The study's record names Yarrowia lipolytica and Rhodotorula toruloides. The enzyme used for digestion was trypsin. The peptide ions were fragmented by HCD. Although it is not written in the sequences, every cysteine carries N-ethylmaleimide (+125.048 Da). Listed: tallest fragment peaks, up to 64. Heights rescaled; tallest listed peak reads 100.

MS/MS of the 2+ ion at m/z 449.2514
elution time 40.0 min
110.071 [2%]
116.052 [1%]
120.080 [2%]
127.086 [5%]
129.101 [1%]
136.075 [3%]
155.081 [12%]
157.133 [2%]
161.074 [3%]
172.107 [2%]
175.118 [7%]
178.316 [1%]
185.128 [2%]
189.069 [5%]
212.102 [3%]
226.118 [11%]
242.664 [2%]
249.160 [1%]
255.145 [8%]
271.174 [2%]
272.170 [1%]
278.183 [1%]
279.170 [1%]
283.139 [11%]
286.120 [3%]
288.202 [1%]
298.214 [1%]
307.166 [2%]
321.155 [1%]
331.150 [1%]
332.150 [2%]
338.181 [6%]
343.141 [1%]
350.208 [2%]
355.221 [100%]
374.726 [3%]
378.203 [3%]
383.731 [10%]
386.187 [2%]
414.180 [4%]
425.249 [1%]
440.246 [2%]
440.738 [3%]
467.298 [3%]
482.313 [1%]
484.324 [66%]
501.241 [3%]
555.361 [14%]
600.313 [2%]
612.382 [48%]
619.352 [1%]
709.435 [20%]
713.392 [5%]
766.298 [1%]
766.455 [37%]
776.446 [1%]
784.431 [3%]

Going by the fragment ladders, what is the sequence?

The uncharged mass of the precursor at m/z 449.2514 (2+) is 896.488 Da.

Series: y; read from: C-terminus; start: water plus a proton (19.018):
y1 175.118: +156.100 = R
y2 288.202: +113.084 = L/I
y4 484.324: +196.122 = a gap that may be P + V (this step gives no order)
y5 555.361: +71.037 = A
y6 612.382: +57.021 = G
y7 709.435: +97.053 = P
y8 766.455: +57.020 = G
The gap from the last y ion to the whole peptide (MH+) is 131.04, which corresponds to M

From a start of one proton (1.007), the b ions read from the N-terminal end:
b2 189.069: +188.062 = a gap that may be G + M, or S + T (this step gives no order)
b3 286.120: +97.051 = P
b4 343.141: +57.021 = G
b5 414.180: +71.039 = A

So far the sequence reads MGPGA<gap 196.122>LR, with masses in place of the unread parts. Each L may be isoleucine.

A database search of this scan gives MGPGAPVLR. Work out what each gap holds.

- PV: calculated 196.121, observed 196.122
Peptide mass: 896.490 Da (calculated).

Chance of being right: 0.99
Interpreted peaks:
127.086: GP-CO internal
155.081: GP internal
161.074: a2
175.118: y1
189.069: b2
212.102: GPG internal
226.118: PGA internal
242.664: y4(2+)
271.174: y2-NH3
278.183: y5(2+)
283.139: GPGA internal
286.120: b3
288.202: y2
343.141: b4
355.221: y7(2+)
383.731: y8(2+)
386.187: a5
414.180: b5
440.246: parent-H2O(2+)
440.738: parent-NH3(2+)
467.298: y4-NH3
484.324: y4
555.361: y5
612.382: y6
709.435: y7
766.455: y8
Probable second peptide in the scan: IALVNPDR, 2+, precursor 449.26. Ions: b2 185.128, b3 298.214, y4 501.241, y5 600.313, y6 713.392, y7 784.431